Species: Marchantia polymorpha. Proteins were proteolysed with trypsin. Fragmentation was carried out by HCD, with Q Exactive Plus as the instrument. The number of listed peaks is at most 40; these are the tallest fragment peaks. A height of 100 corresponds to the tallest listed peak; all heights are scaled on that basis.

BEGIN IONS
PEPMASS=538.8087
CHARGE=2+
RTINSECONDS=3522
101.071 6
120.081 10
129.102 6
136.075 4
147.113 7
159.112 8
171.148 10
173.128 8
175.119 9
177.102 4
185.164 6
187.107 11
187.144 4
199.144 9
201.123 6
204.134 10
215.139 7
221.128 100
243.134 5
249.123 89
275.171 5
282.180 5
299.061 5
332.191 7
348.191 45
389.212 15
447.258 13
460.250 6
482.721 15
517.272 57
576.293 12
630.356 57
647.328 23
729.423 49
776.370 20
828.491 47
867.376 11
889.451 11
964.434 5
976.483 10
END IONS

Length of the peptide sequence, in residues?
12 residues in total.

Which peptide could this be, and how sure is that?
TFVVIGAGGAGK - high, 99%

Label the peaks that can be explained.
120.081: Imm-F; 129.102: y1-H2O+; 147.113: y1+; 171.148: internal VV-CO; 187.107: y2-NH3+; 199.144: internal VV; 204.134: y2+; 221.128: a2+; 249.123: b2+; 275.171: y3+; 332.191: y4+; 348.191: b3+; 389.212: y5+; 447.258: b4+; 460.250: y6+; 517.272: y7+; 630.356: y8+; 729.423: y9+; 828.491: y10+